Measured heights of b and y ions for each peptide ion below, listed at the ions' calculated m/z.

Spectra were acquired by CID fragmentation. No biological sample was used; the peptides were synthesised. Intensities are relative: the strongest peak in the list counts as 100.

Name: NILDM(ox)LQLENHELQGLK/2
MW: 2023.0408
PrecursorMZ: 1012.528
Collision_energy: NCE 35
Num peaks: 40
317.2183 11 y3
341.2183 6 b3
445.2769 18 y4
456.2453 5 b4
469.7563 1 y8++
534.2776 2 y9++
558.3610 29 y5
603.2807 10 b5
654.8489 9 y11++
669.3295 12 b11++
687.4036 33 y6
711.3910 17 y12++
716.3647 15 b6
784.9087 90 y13++
790.3929 10 b13++
824.4625 54 y7
842.4222 53 y14++
844.4233 24 b7
854.4222 15 b14++
882.9329 26 b15++
898.9642 100 y15++
938.5054 92 y8
939.4749 66 b16++
955.5062 24 y16++
957.5074 29 b8
1067.5480 80 y9
1086.5499 20 b9
1180.6321 81 y10
1200.5929 12 b10
1308.6907 51 y11
1337.6519 18 b11
1421.7747 30 y12
1466.6945 20 b12
1568.8101 10 y13
1579.7784 28 b13
1683.8370 17 y14
1707.8370 21 b14
1764.8585 7 b15
1796.9211 3 y15
1877.9426 6 b16

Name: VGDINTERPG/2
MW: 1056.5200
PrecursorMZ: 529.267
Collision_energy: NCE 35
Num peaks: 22
157.0972 2 b2
173.0921 15 y2
272.1241 32 b3
280.1454 1 y5++
329.1932 19 y3
337.1668 1 y6++
385.2082 19 b4
393.7089 2 y7++
443.2249 37 b8++
451.2223 2 y8++
458.2358 35 y4
479.7331 3 y9++
491.7513 2 b9++
499.2511 10 b5
559.2834 37 y5
600.2988 5 b6
673.3264 100 y6
729.3414 6 b7
786.4105 15 y7
885.4424 46 b8
901.4374 11 y8
958.4589 11 y9

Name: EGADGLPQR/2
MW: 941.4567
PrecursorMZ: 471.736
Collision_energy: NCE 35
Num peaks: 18
175.1190 3 y1
187.0713 1 b2
258.1085 1 b3
303.1775 2 y2
343.1850 1 y6++
373.1354 2 b4
378.7036 1 y7++
400.2303 100 y3
407.2143 1 y8++
430.1569 1 b5
513.3143 4 y4
543.2409 9 b6
570.3358 9 y5
640.2937 1 b7
685.3628 5 y6
756.3999 1 y7
768.3522 1 b8
813.4213 1 y8

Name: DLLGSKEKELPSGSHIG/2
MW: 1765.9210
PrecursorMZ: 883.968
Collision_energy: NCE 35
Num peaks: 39
326.1823 3 y3
342.2024 1 b3
384.2060 1 y8++
399.2238 1 b4
413.2143 2 y4
436.2478 1 b8++
470.2358 2 y5
486.2558 2 b5
557.2678 2 y6
557.3112 2 b10++
577.2960 1 y11++
614.3508 2 b6
641.3435 3 y12++
649.3535 1 b12++
654.3206 46 y7
684.8595 2 y13++
713.3702 11 y14++
721.3803 1 b14++
743.3934 9 b7
767.4046 18 y8
769.9123 8 y15++
789.9097 52 b15++
826.4543 36 y16++
846.4518 100 b16++
871.4883 4 b8
896.4472 5 y9
1000.5309 8 b9
1024.5422 12 y10
1113.6150 44 b10
1153.5848 12 y11
1210.6677 2 b11
1281.6797 5 y12
1297.6998 3 b12
1354.7213 2 b13
1368.7118 2 y13
1425.7333 6 y14
1441.7533 5 b14
1538.8173 1 y15
1578.8123 1 b15

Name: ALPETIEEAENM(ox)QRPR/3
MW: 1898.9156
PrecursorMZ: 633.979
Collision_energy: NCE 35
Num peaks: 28
185.1284 2 b2
214.6400 1 y3++
272.1717 1 y2
282.1812 1 b3
409.2085 1 y6++
411.2238 1 b4
509.2484 1 y8++
512.2715 1 b5
556.3314 1 y4
625.3555 1 b6
638.2910 1 y10++
694.8330 1 y11++
703.3668 1 y5
745.3568 7 y12++
754.3981 1 b7
809.8781 4 y13++
814.8829 1 b14++
817.4097 1 y6
858.4045 100 y14++
863.4092 1 b15++
883.4407 1 b8
946.4523 1 y7
954.4778 1 b9
1017.4894 1 y8
1083.5204 1 b10
1146.5320 1 y9
1344.5988 1 b12
1472.6573 1 b13

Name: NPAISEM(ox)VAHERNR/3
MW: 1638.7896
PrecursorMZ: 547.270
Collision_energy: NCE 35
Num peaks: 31
175.1190 1 y1
212.1030 10 b2
223.1351 1 y3++
283.1401 14 b3
287.6564 1 y4++
289.1619 1 y2
356.1859 4 y5++
391.7044 3 y6++
396.2242 7 b4
441.2386 2 y7++
445.2630 1 y3
483.2562 3 b5
514.7563 13 y8++
574.3056 1 y4
579.2776 14 y9++
598.2742 1 b11++
612.2988 1 b6
622.7936 100 y10++
676.3248 1 b12++
679.3357 99 y11++
711.3645 1 y5
714.8542 45 y12++
733.3463 1 b13++
759.3342 1 b7
763.3806 4 y13++
782.4016 1 y6
858.4026 1 b8
881.4700 1 y7
929.4397 1 b9
1066.4987 1 b10
1195.5413 1 b11

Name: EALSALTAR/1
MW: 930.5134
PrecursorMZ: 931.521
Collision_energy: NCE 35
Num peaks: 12
314.1711 3 b3
347.2037 4 y3
401.2031 2 b4
460.2878 6 y4
472.2402 11 b5
531.3250 12 y5
585.3243 7 b6
618.3569 10 y6
686.3719 8 b7
731.4410 11 y7
757.4091 5 b8
802.4781 100 y8

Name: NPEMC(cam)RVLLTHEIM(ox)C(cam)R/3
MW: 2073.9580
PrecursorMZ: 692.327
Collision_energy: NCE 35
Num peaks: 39
212.1030 5 b2
241.5961 2 y3++
298.1382 7 y4++
335.1496 15 y2
341.1456 17 b3
362.6595 5 y5++
394.6625 10 b6++
431.1889 70 y6++
444.1967 28 b7++
472.1860 15 b4
481.7128 42 y7++
482.1850 25 y3
500.7388 56 b8++
538.2548 26 y8++
557.2808 61 b9++
594.7968 14 y9++
595.2690 84 y4
607.8046 48 b10++
644.3311 21 y10++
676.3341 35 b11++
722.3816 22 y11++
724.3116 91 y5
740.8554 58 b12++
788.3178 20 b6
797.3975 41 b13++
802.3969 44 y12++
861.3705 95 y6
867.9172 100 y13++
887.3862 29 b7
932.4385 46 y14++
950.9305 17 b15++
962.4183 48 y7
980.9648 17 y15++
1000.4703 27 b8
1075.5023 25 y8
1113.5543 51 b9
1188.5864 2 y9
1214.6021 32 b10
1287.6548 15 y10